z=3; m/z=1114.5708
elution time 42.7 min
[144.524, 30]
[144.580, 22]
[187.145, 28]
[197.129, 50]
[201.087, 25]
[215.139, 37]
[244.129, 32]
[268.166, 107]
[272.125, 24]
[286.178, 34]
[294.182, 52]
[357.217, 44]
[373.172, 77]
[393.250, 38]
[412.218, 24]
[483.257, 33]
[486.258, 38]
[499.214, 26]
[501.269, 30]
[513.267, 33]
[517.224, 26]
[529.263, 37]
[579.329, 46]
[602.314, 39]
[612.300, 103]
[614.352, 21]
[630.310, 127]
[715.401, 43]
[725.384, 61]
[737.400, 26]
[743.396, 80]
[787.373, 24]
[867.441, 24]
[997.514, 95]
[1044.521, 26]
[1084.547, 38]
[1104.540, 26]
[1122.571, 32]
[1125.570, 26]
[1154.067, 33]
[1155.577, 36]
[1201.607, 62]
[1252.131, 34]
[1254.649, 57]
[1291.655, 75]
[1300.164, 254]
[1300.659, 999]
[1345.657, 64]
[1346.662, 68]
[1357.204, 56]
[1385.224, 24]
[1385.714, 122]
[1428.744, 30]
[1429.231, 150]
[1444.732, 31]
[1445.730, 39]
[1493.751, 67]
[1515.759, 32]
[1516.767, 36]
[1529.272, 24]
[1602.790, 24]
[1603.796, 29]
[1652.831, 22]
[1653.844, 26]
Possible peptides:
  ITAAESGLPTGTGVSLAYHAVGYQPYSAWVFK: near certain
Modified residues: none
Elemental formula: C156H229N37O45
Precursor error: +4.1 ppm
Cleavages seen: 18 of 31
Organism: Cellulophaga lytica
Measured neutral mass: 3340.691 Da
Residues whose order the peaks leave open: I1-T2, P9-Y18, G22-Y23, P25-Y26, F31-K32
Marked peaks: a2 = 187.145, y3++ = 197.129, b2 = 215.139, internal TAA = 244.129, b3-H2O = 268.166, internal AAE = 272.125, b3 = 286.178, y2 = 294.182, b4 = 357.217, internal TAAE = 373.172, y3 = 393.250, b5 = 486.258, internal PTGTGV = 513.267, y4 = 579.329, a7 = 602.314, b7-H2O = 612.300, b7 = 630.310, a8 = 715.401, b8-H2O = 725.384, y6 = 737.400, b8 = 743.396, y8 = 997.514, y19-H2O++ = 1084.547, y9 = 1125.570, y24-NH3++ = 1291.655, y24++ = 1300.164, y11 = 1345.657, b27++ = 1346.662, y26++ = 1385.224, y27++ = 1428.744, y12 = 1444.732, y12 isotope = 1445.730, y13 = 1515.759, y13 isotope = 1516.767, y14 = 1652.831, y14 isotope = 1653.844

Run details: Organisms in this study: Cellulophaga lytica and Pseudosulfitobacter pseudonitzschiae. Sample conditions: material: cells from agar colonies; medium: RMAR agar (1.2% agar). The proteins had been digested by trypsin. Peptides were fragmented with HCD and the spectra were recorded on Orbitrap Exploris 480.